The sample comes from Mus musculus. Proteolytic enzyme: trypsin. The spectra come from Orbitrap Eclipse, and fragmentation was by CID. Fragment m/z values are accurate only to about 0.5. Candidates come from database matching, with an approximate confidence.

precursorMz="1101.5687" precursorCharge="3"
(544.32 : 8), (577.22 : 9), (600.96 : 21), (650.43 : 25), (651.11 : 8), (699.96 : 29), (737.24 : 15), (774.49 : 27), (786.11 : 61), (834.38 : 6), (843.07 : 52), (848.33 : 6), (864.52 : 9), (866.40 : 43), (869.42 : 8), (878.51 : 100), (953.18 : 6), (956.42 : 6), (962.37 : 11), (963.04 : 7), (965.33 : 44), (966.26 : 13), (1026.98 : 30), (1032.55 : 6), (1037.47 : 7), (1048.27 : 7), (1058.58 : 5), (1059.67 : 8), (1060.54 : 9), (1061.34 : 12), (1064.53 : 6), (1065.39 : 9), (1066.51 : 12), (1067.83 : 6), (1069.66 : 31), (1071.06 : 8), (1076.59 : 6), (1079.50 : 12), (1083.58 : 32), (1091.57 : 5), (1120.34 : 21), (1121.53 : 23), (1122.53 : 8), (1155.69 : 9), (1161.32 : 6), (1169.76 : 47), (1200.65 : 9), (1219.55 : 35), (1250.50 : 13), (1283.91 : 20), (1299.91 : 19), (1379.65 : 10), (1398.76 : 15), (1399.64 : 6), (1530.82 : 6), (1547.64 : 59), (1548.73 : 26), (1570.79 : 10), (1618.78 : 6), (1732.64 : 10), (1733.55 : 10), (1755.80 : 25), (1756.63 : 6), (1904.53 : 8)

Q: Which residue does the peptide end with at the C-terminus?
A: Lysine, K.

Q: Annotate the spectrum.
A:
b14++ 878.51
b12++ 786.11
y12+ 1547.64
b13++ 843.07
b20++ 1169.76
y6+ 965.33
y5+ 866.40
b21++ 1219.55
b17++ 1026.98
b10++ 699.96
y12++ 774.49
y12+ M+1 1548.73
b9++ 650.43
b14+ 1755.80
y8+ 1121.53
b8++ 600.96
b19++ 1120.34
b22++ 1283.91
y4+ 737.24
b10+ 1398.76
y9+ 1250.50
y6+ M+1 966.26
b16++ 962.37
y14+ M+1 1733.55
y14+ 1732.64
b12+ 1570.79
y10+ 1379.65
y3+ 577.22
b8+ 1200.65
b14-H2O++ 869.42
b7++ 544.32
y8+ M+1 1122.53
y5-H2O+ 848.33
b14+ M+1 1756.63
y13+ 1618.78
y7+ 1064.53
b10+ M+1 1399.64
b6+ 956.42
b18++ 1091.57

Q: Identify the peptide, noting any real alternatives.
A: [TMT6plex]-TLRC[Carbamidomethyl]PVMLVVGDNAPAEEGVVEC[Carbamidomethyl]NSK[TMT6plex]
Chance of being right: 99%

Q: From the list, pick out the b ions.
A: b6, b7, b8, b9, b10, b12, b13, b14, b16, b17, b18, b19, b20, b21 and b22.

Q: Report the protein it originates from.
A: Protein NDRG4 (Ndrg4, Q8BTG7), residues 224 to 249.

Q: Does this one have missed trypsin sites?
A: The enzyme failed to cut after R3, giving a count of 1.

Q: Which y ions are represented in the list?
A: y3, y4, y5, y6, y7, y8, y9, y10, y12, y13 and y14.